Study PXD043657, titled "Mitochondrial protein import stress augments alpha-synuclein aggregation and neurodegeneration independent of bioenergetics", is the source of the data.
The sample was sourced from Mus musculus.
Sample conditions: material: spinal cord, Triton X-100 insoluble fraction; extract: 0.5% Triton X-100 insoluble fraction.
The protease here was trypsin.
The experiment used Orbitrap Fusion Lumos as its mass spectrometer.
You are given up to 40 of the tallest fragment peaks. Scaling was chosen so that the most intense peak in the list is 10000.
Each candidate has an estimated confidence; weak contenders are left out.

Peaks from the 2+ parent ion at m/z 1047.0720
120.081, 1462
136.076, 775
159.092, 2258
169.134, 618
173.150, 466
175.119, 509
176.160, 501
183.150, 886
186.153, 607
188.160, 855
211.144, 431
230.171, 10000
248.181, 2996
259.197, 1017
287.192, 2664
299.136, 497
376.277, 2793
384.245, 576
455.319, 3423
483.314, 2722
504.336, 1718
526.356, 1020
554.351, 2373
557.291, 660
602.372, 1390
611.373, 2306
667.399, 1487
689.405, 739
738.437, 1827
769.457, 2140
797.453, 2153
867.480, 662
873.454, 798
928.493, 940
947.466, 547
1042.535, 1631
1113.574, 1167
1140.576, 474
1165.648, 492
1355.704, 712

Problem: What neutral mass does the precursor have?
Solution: 2092.129 Da = 2 × (m/z − 1.00728).

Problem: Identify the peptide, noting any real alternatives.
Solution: [TMT6plex]-GPVAGWMNALEAYQK[TMT6plex] (firm)

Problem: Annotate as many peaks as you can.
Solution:
cleaved tag	230.171
a3	455.319
y1	376.277
b3	483.314
b1	287.192
b4	554.351
b5	611.373
imm. W	159.092
b6	797.453
a6	769.457
y4	738.437
y2	504.336
b8	1042.535
y3	667.399
b9	1113.574
a4	526.356
a1	259.197
b7	928.493
imm. Y	136.076
b11	1355.704
y5	867.480
b2	384.245
y8	1165.648

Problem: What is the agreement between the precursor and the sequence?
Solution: Theory gives m/z 1047.0663; the error is then +5.4 ppm.